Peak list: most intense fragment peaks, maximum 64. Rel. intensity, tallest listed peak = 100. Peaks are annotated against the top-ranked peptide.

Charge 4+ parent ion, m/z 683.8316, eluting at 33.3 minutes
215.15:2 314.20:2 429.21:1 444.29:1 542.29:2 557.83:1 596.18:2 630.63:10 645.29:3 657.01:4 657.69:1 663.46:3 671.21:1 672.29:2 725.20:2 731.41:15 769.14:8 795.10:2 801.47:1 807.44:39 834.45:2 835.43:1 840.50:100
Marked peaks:
- 645.29: y17^3+
- 731.41: y19^3+ +EE
- 769.14: y20^3+ +L
- 807.44: y21^3+ +D
- 840.50: y22^3+ +V
- 215.15: b2 +DV
- 314.20: b3 +V
- 429.21: b4 +D
- 542.29: b5 +L
- 657.01: b11^2+
ID: DVVDLEEFDLHVNDKEFAEAAAQK
Conf.: probable, 90%
Modifications: none; Chemical formula: C120H182N30O43; Calculated monoisotopic mass: 2731.2977 Da; Intensity explained: 85%; Bond coverage: 6 of 23; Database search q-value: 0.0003

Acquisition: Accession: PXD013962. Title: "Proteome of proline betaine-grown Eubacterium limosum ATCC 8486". The sample was sourced from Eubacterium limosum. Conditions of this sample: strain: ATCC 8486; material: cells; medium: defined medium with 50 mM proline betaine; treatment: growth substrate proline betaine. The enzyme used for digestion was trypsin. Instrument: Orbitrap Fusion. Fragment masses are of low resolution, good to about 0.5 m/z.